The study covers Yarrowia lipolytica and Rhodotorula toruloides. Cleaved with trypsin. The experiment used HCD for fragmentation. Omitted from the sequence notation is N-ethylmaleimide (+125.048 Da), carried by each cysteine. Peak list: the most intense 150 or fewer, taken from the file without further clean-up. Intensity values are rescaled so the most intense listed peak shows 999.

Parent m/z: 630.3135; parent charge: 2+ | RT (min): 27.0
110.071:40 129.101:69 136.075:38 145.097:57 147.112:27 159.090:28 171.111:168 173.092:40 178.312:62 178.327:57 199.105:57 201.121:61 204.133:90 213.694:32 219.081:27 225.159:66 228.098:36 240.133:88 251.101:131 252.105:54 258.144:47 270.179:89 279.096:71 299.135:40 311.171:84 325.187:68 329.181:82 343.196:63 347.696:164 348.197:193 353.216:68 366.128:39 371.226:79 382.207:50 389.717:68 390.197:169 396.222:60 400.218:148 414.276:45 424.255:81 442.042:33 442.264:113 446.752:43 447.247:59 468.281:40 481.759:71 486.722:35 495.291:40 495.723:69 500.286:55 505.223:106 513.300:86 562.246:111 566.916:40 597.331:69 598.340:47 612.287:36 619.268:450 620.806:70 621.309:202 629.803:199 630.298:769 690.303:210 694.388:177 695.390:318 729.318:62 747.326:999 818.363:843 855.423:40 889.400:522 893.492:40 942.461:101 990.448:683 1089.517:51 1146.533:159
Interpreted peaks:
129.101 y(1)-H2O+
145.097 int TA-CO
147.112 y(1)+
171.111 b(2)+
173.092 int TA
201.121 int VT
204.133 y(2)+
240.133 int GVT-H2O
258.144 int GVT
270.179 b(3)+
329.181 int GVTA
343.196 int VTAA
353.216 b(4)-H2O+
371.226 b(4)+
390.197 y(4)+
424.255 b(5)-H2O+
442.264 b(5)+
486.722 y(12)-H2O++
495.291 b(6)-H2O+
495.723 y(12)++
505.223 y(5)+
513.300 b(6)+
562.246 y(6)+
619.268 y(7)+
621.309 precursor-H2O++
690.303 y(8)+
729.318 y(9)-H2O+
747.326 y(9)+
818.363 y(10)+
889.400 y(11)+
990.448 y(12)+
1089.517 y(13)+
1146.533 y(14)+
Matches:
1) IGVTAAGAGGN(deam)GEGK | 99%
Chemical formula: C51H86N16O21
Calculated monoisotopic mass: 1258.6153 Da
Mass error: -2.3 ppm
Share of listed intensity explained: 61%
Bonds covered: 13 of 14
Precursor neutral mass: 1258.612 Da